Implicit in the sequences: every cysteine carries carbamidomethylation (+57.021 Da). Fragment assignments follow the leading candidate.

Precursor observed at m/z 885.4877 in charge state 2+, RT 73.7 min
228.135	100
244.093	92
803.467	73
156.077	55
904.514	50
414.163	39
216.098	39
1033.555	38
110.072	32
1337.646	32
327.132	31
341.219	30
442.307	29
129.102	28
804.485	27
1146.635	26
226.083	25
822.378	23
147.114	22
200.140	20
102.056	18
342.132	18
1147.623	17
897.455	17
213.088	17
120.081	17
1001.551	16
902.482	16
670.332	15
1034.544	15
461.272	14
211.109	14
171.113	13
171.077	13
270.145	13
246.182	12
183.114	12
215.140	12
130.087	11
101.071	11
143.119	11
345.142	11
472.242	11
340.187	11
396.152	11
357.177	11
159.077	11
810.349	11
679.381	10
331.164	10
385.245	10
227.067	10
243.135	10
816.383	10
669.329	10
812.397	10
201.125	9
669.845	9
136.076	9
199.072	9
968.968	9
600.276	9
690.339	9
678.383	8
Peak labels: 102.06 -> immonium E, 129.10 -> y1-H2O, 130.09 -> y1-NH3, 147.11 -> y1, 246.18 -> y2, 331.16 -> b3, 461.27 -> y5, 670.33 -> b6, 690.34 -> y7, 902.48 -> y9, 1001.55 -> y10
Best match: KDSPLEVVVINDTGGVK, probability 0.90
Formula: C77H132N20O27 | Precursor error: +2.1 ppm | Bond coverage: 8 of 16 | Species: Marchantia polymorpha | Measured neutral mass: 1768.961 Da | Stretches of unproven order: K1-S3, P4-E6, V9-I10, N11-D12, T13-G15

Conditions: Sample species: Marchantia polymorpha. The study sets up miniTurbo-based proximity biotin labelling in the liverwort Marchantia polymorpha, using the plasma membrane SNARE proteins MpSYP12A and MpSYP13B as baits. Streptavidin pulldowns are compared with a Myc co-immunoprecipitation approach to identify candidate interactors of each SNARE. Streptavidin or Myc-Trap pulldown, on-bead trypsin digestion, stage-tip desalting; nanoLC C18 (EASY-nLC) coupled to Q Exactive (Plus), DDA Top10/Top15 HCD. The digest was prepared with trypsin. Spectra from Q Exactive, fragmentation method HCD.